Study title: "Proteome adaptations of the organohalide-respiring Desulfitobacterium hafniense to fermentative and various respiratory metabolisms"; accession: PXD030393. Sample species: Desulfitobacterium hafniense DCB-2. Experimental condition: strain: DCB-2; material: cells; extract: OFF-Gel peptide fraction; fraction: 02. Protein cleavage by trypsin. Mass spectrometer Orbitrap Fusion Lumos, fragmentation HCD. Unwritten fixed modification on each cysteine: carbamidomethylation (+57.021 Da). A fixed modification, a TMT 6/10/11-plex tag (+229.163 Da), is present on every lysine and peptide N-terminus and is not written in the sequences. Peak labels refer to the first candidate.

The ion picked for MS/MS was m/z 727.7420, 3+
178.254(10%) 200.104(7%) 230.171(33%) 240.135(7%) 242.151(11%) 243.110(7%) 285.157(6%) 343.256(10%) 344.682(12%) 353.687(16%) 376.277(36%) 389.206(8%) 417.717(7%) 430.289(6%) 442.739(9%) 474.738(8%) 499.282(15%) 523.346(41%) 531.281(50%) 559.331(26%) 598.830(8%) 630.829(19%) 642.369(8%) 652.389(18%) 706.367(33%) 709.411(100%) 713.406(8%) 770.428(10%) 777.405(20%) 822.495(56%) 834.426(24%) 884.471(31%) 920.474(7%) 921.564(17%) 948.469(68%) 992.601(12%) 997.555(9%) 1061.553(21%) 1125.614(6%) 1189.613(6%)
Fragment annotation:
ion	m/z
y1 +K	376.277
y2 +F	523.346
y3 +E	652.389
y4 +G	709.411
y5 +I	822.495
y6 +V	921.564
y7 +A	992.601
b1 +L	343.256
b2 +S	430.289
b3 +E	559.331
b4 +M(+15.99)	706.367
b5 +A	777.405
b6 +G	834.426
b7 +N	948.469
b8 +L	1061.553
b9 +Q	1189.613
b4-CH4SO	642.369
b5-CH4SO	713.406
b6-CH4SO	770.428
b7-CH4SO	884.471
b8-CH4SO	997.555
b9-CH4SO	1125.614
a7	920.474
int QA	200.104
int LQ	242.151
int AGN	243.110
int GNL	285.157
intact tag	230.171
Possible peptides:
1. LSEM(+15.99)AGNLQAVIGEFK (99%)
Calculated monoisotopic mass: 2180.1917 Da | Share of listed intensity explained: 79% | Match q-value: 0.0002 | Protein: Methyl-accepting chemotaxis sensory transducer (Dhaf_3136, B8G098) | Protein positions: 662-677 | Measured neutral mass: 2180.204 Da | Stretches of unproven order: none